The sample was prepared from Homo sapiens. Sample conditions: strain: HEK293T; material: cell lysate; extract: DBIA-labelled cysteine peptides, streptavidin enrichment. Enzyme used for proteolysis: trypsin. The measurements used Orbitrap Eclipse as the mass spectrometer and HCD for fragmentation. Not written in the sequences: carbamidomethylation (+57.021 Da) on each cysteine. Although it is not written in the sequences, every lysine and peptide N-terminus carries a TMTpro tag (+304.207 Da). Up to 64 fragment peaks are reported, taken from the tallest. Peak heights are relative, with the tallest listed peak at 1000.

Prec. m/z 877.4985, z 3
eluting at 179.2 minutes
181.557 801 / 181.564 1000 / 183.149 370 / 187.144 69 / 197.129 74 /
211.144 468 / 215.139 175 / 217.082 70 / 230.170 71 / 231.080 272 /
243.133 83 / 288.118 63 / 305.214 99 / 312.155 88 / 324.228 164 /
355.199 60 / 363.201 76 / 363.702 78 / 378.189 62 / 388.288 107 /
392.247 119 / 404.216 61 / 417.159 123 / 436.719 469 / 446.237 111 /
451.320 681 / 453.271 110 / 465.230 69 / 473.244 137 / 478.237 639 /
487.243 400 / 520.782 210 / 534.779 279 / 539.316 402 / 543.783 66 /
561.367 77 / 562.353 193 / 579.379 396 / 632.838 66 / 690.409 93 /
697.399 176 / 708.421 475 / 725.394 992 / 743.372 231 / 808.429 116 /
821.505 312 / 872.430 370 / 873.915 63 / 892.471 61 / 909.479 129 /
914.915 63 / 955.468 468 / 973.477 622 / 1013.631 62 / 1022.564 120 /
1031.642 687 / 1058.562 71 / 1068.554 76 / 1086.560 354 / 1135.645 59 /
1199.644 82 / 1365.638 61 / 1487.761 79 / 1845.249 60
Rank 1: SFWM(+15.99)TLLTDALPLLEQK, near certain
Modified residues: oxidation on M4
Source protein: Nuclear pore complex protein Nup85 (NUP85, Q9BW27)
Location: 572-588
Measured neutral mass: 2629.474 Da
Order not fixed by the main ion series: T8-L11, P12-L13
Explained peaks:
725.394 → b3
1031.642 → y6
451.320 → y1
973.477 → b5
708.421 → y3
211.144 → int(LP)
955.468 → b5-H2O
539.316 → b2
579.379 → y2
183.149 → int(LP-CO)
872.430 → b4
1086.560 → b6
821.505 → y4
562.353 → y2-NH3
697.399 → a3
215.139 → int(TL)
324.228 → int(LPL)
909.479 → b5-CH4SO
1022.564 → b6-CH4SO
392.247 → b1
808.429 → b4-CH4SO
453.271 → int(PLLE)
305.214 → whole tag
690.409 → y3-H2O
243.133 → int(LE)
1199.644 → b7
561.367 → y2-H2O
1068.554 → b6-H2O
197.129 → int(TL-H2O)
1058.562 → a6
217.082 → int(TD)
187.144 → int(TL-CO)
288.118 → int(TDA)
1013.631 → y6-H2O
1135.645 → b7-CH4SO